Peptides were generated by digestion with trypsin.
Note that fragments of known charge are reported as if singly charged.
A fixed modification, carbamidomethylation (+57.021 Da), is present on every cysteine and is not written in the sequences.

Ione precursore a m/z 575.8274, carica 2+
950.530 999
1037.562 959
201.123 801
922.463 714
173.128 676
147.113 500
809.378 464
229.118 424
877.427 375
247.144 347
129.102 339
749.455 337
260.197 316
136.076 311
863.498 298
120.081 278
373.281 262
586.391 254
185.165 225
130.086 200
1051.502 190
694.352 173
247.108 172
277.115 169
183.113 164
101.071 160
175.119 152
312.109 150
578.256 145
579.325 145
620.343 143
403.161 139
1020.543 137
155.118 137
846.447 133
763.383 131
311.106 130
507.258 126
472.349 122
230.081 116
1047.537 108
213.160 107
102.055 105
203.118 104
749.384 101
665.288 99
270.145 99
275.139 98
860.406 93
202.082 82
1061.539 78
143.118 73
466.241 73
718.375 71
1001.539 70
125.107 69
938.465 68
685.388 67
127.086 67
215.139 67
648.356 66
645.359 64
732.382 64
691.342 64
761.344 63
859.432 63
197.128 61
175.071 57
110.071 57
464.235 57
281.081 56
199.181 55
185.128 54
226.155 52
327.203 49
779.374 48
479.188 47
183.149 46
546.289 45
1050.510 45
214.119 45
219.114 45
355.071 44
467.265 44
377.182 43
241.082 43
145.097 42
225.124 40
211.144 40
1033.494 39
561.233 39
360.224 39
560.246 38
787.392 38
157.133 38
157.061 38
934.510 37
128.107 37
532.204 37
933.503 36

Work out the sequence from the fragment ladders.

Precursor m/z = 575.8274, charge = 2+, neutral mass = 1149.640 Da.

y ladder as read from the C-terminus, with water plus a proton (19.018) as the base:
y1 147.113: +128.095 = K
y2 260.197: +113.084 = L/I
y3 373.281: +113.084 = L/I
y4 472.349: +99.068 = V
y5 586.391: +114.042 = N
y6 749.455: +163.064 = Y
y7 863.498: +114.043 = N
y8 950.530: +87.032 = S
y9 1037.562: +87.032 = S
Final y -> MH+: 113.09 = L/I

Peptide matched to the spectrum: LSSNYNVILK, computed mass 1149.639 Da. The masses do not tell L from I, so that choice is not read from the ladders.

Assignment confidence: 99%
Assignments: 147.113: y1, 260.197: y2, 373.281: y3, 472.349: y4, 586.391: y5, 749.455: y6, 863.498: y7, 950.530: y8, 1037.562: y9, 201.123: b2, 129.102: y1-H2O, 130.086: y1-NH3, 933.503: y8-NH3, 1020.543: y9-NH3, 183.113: b2-H2O, 270.145: b3-H2O, 761.344: b7-NH3, 173.128: a2, 157.061: internal SS-H2O, 175.071: internal SS, 185.165: internal VI-CO, 202.082: internal SN, 213.160: internal VI, 214.119: internal NV, 327.203: internal NVI, 377.182: internal YNV, 479.188: internal SNYN, 136.076: imm Y, 934.510: y8-NH3 isotope